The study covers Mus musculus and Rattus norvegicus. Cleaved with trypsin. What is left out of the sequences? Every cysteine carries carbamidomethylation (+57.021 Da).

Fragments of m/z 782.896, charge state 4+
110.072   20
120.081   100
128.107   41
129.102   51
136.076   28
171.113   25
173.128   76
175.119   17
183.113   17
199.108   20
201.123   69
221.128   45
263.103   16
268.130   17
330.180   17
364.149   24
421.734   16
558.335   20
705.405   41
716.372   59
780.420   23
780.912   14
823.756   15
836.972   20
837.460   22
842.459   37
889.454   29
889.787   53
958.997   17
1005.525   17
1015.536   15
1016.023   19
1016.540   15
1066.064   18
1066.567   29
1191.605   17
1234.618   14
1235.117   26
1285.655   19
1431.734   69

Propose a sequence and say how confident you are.
VTFDPTSSYTLEDLKPDTLYHFQLAAR
Conf.: 99%
Other possibilities: none in contention

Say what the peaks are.
immonium F: 120.081
a2: 173.128
b2: 201.123
y12: 1431.734
y12^2+: 716.372
y23^3+ isotope: 889.787
y6: 705.405
y7: 842.459
y23^3+: 889.454
y18^2+ isotope: 1066.567
immonium Y: 136.076
y21^2+ isotope: 1235.117
internal PT-28: 171.113
internal TFD: 364.149
y13^2+: 780.420
internal PT: 199.108
y5: 558.335
immonium H: 110.072
y18^2+: 1066.064
b2-18: 183.113
b3-18: 330.180
y8: 1005.525
y16^2+: 958.997
y1: 175.119
y7^2+: 421.734
internal FD: 263.103
y17^2+: 1015.536
y21^2+: 1234.618

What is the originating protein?
Receptor-type tyrosine-protein phosphatase F (Ptprf, A2A8L5, Mus musculus), residues 559 to 585 (not unique: other genes encoding it, 2).

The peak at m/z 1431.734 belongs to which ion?
m/z 1431.734 is due to y12, that is, the last 12 residues (PDTLYHFQLAAR), charge 1+.

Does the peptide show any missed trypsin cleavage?
None present.

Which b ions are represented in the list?
b2.